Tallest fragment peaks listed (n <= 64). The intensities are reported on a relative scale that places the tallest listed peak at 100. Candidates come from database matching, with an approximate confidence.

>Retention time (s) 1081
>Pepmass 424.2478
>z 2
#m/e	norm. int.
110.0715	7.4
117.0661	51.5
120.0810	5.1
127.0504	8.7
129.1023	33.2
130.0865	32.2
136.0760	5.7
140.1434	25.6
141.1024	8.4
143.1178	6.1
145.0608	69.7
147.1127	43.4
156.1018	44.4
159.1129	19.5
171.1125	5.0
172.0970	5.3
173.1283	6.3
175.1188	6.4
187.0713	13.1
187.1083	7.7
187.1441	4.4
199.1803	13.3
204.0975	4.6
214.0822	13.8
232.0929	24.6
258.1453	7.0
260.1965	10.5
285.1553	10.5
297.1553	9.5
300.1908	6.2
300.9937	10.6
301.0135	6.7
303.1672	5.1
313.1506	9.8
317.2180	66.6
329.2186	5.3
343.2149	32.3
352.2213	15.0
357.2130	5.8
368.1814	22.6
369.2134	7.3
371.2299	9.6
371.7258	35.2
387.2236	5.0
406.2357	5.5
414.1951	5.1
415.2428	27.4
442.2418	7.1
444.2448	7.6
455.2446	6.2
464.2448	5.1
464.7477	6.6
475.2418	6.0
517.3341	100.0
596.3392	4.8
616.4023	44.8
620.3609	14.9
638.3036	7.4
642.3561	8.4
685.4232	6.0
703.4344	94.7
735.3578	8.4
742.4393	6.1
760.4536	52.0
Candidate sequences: {"SGSVK[Lactyl]GLK": "very likely"}
Chemical formula: C36H66N10O13 | Theoretical neutral mass: 846.4811 Da | Mass error: -0.0 ppm | Cleavages seen: 7 of 7 | Order not shown by the fragments: none
Ion assignments: 117.07 a_2, 127.05 b_2-H2O, 129.10 y_1-H2O, 130.09 y_1-NH3, 143.12 int GL-CO, 145.06 b_2, 147.11 y_1, 159.11 int SV-CO, 171.11 int GL, 187.11 int SV, 204.10 a_3, 214.08 b_3-H2O, 232.09 b_3, 258.15 int K[Lactyl]G, 260.20 y_2, 300.19 y_3-NH3, 313.15 b_4-H2O, 317.22 y_3, 343.21 y_6-H2O^2, 352.22 y_6^2, 357.21 int VK[Lactyl]G, 369.21 int SVK[Lactyl]-H2O, 371.23 int K[Lactyl]GL, 371.73 y_7-H2O^2, 387.22 int SVK[Lactyl], 415.24 parent-H2O^2, 444.24 int GSVK[Lactyl], 517.33 y_4, 616.40 y_5, 685.42 y_6-H2O, 703.43 y_6, 742.44 y_7-H2O, 760.45 y_7

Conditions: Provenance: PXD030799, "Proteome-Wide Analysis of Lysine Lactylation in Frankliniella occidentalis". The specimen is from Frankliniella sp. BIOUG14947-G11. Whole thrips ground in liquid nitrogen, urea lysis, TCA precipitation, trypsin digestion, anti-L-lactyllysine antibody immunoaffinity enrichment; nanoLC reversed-phase C18, 60 min gradient, Orbitrap data-dependent MS/MS (HCD). Sample details: material: whole insect; extract: anti-lactyllysine immunoaffinity enrichment. Enzyme: trypsin. MS instrument: Q Exactive HF | fragmentation: HCD.